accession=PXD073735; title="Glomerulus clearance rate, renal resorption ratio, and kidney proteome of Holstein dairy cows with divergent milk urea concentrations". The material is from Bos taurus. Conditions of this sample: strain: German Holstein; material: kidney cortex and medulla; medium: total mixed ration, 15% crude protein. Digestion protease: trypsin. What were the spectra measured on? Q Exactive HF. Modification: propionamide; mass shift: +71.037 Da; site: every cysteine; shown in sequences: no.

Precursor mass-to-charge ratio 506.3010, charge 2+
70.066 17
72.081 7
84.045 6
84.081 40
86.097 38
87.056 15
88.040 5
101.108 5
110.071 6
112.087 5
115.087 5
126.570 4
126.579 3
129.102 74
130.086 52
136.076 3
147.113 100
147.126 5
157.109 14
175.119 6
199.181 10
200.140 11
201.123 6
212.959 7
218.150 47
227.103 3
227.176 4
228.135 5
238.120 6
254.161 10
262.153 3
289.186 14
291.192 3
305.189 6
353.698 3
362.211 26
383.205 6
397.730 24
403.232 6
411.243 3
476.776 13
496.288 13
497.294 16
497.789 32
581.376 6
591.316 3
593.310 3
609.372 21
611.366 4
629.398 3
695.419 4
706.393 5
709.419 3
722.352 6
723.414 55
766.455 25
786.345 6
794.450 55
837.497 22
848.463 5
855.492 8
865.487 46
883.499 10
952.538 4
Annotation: 147.113 [y1], 218.150 [y2], 289.186 [y3], 403.232 [y4], 629.398 [y6], 855.492 [y8], 254.161 [b2], 383.205 [b3], 496.288 [b4], 609.372 [b5], 305.189 [b5(2+)], 723.414 [b6], 362.211 [b6(2+)], 794.450 [b7], 397.730 [b7(2+)], 865.487 [b8], 129.102 [y1-H2O], 130.086 [y1-NH3], 200.140 [y2-H2O], 201.123 [y2-NH3], 706.393 [b6-NH3], 353.698 [b6-NH3(2+)], 848.463 [b8-NH3], 581.376 [a5], 695.419 [a6], 766.455 [a7], 837.497 [a8], 497.294 [prec-H2O(2+)], 497.789 [prec-NH3(2+)], 199.181 [int LL-CO], 227.103 [int PE], 227.176 [int LL], 228.135 [int LN], 70.066 [immonium P], 84.045 [immonium E-H2O], 84.081 [immonium K-NH3], 86.097 [immonium L/I], 87.056 [immonium N], 101.108 [immonium K], 112.087 [immonium R-NH3]
Peptide candidates: {"RPELLNAAK": 0.99}
Mods: none
Theoretical neutral mass: 1010.5873 Da
Mass error: +0.2 ppm
Matched intensity: 86%
Protein's organism: Bos taurus
Measured neutral mass: 1010.587 Da